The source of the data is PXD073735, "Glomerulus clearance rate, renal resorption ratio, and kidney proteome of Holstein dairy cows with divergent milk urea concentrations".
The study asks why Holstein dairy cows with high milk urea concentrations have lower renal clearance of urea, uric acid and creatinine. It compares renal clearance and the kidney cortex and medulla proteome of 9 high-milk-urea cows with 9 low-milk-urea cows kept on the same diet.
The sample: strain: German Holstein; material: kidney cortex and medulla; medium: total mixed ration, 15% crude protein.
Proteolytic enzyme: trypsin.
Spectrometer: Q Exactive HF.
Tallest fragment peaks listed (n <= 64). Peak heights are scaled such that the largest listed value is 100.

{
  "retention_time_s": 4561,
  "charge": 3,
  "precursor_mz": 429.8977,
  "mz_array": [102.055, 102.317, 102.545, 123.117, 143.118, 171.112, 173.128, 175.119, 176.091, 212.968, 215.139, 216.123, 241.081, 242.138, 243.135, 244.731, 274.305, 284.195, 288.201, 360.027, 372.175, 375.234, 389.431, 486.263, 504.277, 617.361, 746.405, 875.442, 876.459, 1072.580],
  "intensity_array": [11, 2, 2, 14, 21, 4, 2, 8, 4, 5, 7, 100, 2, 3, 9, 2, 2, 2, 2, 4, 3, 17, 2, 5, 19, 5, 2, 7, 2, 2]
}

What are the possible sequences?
{"GILEEELESIR": 0.99}

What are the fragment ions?
175.119 y1 | 288.201 y2 | 375.234 y3 | 504.277 y4 | 617.361 y5 | 746.405 y6 | 875.442 y7 | 171.112 b2 | 284.195 b3 | 486.263 y4-H2O | 143.118 a2 | 372.175 int(LEE) | 102.055 imm. E